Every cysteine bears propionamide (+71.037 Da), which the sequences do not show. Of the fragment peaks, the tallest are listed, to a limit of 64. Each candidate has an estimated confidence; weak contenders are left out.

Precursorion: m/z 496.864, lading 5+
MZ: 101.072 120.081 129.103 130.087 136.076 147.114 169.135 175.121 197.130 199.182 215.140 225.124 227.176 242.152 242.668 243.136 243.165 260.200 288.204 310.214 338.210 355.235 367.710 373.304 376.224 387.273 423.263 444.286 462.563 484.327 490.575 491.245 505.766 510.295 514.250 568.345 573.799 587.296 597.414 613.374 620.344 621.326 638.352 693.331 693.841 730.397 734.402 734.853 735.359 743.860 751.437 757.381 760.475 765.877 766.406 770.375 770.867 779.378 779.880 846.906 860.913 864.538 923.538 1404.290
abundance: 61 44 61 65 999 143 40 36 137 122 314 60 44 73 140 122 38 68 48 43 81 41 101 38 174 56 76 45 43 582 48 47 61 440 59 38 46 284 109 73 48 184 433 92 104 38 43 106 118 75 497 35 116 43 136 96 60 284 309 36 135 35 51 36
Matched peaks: 136.076 immonium Y, 169.135 PV-CO internal, 175.121 y1, 197.130 PV internal, 242.668 y4 2+, 288.204 y2, 310.214 LPV internal, 387.273 y3, 462.563 b12 3+, 484.327 y4, 505.766 b9 2+, 587.296 b10 2+, 597.414 y5, 693.331 b12 2+, 734.853 b13-H2O 2+, 735.359 b13-H2O 2+ isotope, 743.860 b13 2+, 757.381 b6, 760.475 y6, 770.375 b14-H2O 2+, 770.867 b14-NH3 2+, 779.378 b14 2+, 779.880 b14 2+ isotope, 860.913 b15 2+, 923.538 y7
Best candidate: RYGKDHPVGYPDTAYYLPVIR - 99%
Modified residues: none
Elemental formula: C116H170N30O31
Intensity explained: 49%
Protein: CO-methylating acetyl-CoA synthase (SAMN02745219_00980, A0A1M6DN89)
Residues: 49-69
Precursor neutral mass: 2479.284 Da
Order not fixed by the main ion series: R1-H6, P7-G9, P11-D12

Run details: In terms of species, the sample is from Desulfofundulus sp. TPOSR. The peptides result from digestion with trypsin. Spectra were recorded on Orbitrap Exploris 480 using HCD fragmentation.